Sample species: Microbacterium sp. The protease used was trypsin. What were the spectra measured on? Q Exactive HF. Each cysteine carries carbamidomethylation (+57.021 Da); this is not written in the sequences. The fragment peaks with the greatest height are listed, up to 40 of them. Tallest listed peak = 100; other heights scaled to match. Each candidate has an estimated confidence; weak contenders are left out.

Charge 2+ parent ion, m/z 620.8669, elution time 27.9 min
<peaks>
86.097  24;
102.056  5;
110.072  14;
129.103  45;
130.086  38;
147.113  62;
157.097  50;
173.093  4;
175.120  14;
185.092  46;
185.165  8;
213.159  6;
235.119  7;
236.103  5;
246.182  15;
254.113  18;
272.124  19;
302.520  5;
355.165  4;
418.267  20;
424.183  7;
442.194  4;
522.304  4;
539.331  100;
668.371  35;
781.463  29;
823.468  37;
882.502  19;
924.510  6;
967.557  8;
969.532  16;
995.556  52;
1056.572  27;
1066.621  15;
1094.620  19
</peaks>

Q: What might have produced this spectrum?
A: LVERIPDTAVK - 99%

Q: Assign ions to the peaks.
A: L/I immonium 86.10; E immonium 102.06; y1-H2O+ 129.10; y1-NH3+ 130.09; y1+ 147.11; a2+ 185.17; b2+ 213.16; y2+ 246.18; y4+ 418.27; b7+ 823.47; y8-NH3+ 882.50; b8+ 924.51; a9+ 967.56; b9+ 995.56; a10+ 1066.62; b10+ 1094.62
Probable second peptide in the scan: SPSSTIEPPVAR (2+, m/z 620.83): y1+ 175.12; b2+ 185.09; b3+ 272.12; y5+ 539.33; y6+ 668.37; y7+ 781.46; y9+ 969.53; y10+ 1056.57